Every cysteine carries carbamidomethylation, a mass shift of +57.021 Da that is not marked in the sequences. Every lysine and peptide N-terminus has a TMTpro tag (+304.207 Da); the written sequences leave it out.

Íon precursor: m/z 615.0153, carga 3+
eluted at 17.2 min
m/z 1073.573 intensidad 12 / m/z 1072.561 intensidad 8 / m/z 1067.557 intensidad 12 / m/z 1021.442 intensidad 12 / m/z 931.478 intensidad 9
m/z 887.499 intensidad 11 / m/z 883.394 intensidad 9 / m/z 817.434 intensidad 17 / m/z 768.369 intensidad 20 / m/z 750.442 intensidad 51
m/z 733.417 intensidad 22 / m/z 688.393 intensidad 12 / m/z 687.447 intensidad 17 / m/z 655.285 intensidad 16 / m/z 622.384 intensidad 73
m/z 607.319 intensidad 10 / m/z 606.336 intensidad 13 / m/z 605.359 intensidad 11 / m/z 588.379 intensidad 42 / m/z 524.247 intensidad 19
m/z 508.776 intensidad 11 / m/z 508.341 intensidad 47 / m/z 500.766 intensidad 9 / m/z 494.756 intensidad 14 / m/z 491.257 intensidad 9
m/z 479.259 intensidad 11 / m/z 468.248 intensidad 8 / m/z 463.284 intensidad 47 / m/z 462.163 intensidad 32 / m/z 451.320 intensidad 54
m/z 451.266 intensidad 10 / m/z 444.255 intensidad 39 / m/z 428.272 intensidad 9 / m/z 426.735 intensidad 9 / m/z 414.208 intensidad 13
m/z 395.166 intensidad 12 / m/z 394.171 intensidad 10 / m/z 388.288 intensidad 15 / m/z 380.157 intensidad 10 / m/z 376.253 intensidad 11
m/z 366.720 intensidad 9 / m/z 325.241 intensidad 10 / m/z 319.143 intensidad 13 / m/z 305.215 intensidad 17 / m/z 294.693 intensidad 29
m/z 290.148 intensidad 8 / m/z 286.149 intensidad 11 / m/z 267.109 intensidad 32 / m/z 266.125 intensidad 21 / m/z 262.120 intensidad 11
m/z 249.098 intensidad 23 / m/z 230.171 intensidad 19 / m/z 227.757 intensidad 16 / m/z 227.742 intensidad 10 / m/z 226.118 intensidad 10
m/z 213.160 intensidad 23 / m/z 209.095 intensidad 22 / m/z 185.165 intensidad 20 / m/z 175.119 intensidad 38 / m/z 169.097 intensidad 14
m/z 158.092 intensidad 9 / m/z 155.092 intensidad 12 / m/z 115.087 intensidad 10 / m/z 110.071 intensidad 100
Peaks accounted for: 451.32 (y1), 588.38 (y2), 294.69 (y2^2), 687.45 (y3), 428.27 (y5^2), 376.25 (b1), 463.28 (b2), 688.39 (b4), 817.43 (b5), 931.48 (b6), 226.12 (internal-GPA), 110.07 (immonium H), 305.22 (whole tag)
Rank 1: ASPQENGPAVHK
Estimated probability: 99%
PTMs: only the fixed ones
Elemental formula: C68[13C]14H133N19[15N]4O24
Mass error: -0.2 ppm
Explained intensity: 30%
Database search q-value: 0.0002
Species: Homo sapiens
Neutral mass: 1842.024 Da

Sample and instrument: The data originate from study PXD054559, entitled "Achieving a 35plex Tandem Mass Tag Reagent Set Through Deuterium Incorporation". The sample was sourced from Homo sapiens. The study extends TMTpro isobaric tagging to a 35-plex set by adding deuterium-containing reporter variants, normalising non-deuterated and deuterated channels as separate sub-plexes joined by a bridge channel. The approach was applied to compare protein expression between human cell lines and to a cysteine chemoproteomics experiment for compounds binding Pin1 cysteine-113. Sample conditions: material: cells. The proteins underwent trypsin digestion. Fragmentation used: HCD.